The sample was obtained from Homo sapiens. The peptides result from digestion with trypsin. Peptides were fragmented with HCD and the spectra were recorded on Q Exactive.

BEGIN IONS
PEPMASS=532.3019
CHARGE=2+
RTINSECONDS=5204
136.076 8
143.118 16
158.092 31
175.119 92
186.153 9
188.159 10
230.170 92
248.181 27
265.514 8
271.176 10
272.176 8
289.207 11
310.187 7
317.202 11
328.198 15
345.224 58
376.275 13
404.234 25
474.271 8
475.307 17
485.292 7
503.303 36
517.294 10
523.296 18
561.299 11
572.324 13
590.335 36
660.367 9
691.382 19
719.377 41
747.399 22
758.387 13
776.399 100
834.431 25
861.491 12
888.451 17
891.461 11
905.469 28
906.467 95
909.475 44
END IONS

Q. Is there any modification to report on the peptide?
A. Yes, list a TMT 6/10/11-plex tag on the N-terminus.

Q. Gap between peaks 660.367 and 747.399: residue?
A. The separation is 87.032, consistent with serine (S) at residue mass 87.032.

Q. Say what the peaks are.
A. 158.092 y1-NH3, 175.119 y1, 230.170 whole tag, 271.176 y2-NH3, 289.207 a1, 317.202 b1, 328.198 y3-NH3, 345.224 y3, 404.234 b2, 474.271 y4, 475.307 a3, 485.292 b3-H2O, 503.303 b3, 523.296 parent-H2O++, 561.299 y5, 572.324 b4-H2O, 590.335 b4, 660.367 y6, 691.382 a5, 719.377 b5, 747.399 y7, 758.387 b6-H2O, 776.399 b6

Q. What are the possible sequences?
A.
1) (+229.16)-SSVSEGIR [firm]

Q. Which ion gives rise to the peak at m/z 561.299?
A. Identity of m/z 561.299: y5 - the last 5 residues (SEGIR), charge 1+.

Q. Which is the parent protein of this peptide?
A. Conserved oligomeric Golgi complex subunit 2 (COG2, Q14746), residues 104 to 111.

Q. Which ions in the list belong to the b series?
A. b1, b2, b3, b4, b5 and b6.